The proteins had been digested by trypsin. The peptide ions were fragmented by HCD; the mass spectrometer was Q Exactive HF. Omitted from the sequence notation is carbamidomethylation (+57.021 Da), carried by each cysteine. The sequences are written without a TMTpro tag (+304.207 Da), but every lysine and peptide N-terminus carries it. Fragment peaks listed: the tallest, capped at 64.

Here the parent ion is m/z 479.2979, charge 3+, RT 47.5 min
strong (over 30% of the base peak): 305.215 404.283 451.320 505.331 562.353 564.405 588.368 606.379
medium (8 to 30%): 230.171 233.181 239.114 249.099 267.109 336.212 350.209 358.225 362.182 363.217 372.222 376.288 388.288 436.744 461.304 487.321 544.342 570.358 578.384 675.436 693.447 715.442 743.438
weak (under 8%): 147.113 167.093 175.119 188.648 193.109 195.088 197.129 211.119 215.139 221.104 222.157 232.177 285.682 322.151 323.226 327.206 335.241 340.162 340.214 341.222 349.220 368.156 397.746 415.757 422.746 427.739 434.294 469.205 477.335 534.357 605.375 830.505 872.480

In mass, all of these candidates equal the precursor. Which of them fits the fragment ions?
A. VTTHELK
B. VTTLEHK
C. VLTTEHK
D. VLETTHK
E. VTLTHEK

Answer: A
Tally of matched b and y ions: 12 for A, 7 for B, 3 for C, 3 for D and 3 for E.

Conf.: very high
Peak annotations: 211.119 int. TH-CO; 221.104 int. TH-H2O; 239.114 int. TH; 249.099 int. HE-H2O; 267.109 int. HE; 305.215 cleaved tag; 322.151 int. TTH-H2O; 340.162 int. TTH; 363.217 b4-H2O^2; 368.156 int. THE; 372.222 b4^2; 376.288 a1; 404.283 b1; 415.757 y4^2; 427.739 b5-H2O^2; 434.294 y1-NH3; 436.744 b5^2; 451.320 y1; 469.205 int. TTHE; 477.335 a2; 487.321 b2-H2O; 505.331 b2; 564.405 y2; 578.384 a3; 588.368 b3-H2O; 606.379 b3; 675.436 y3-H2O; 693.447 y3; 715.442 a4; 743.438 b4; 830.505 y4; 872.480 b5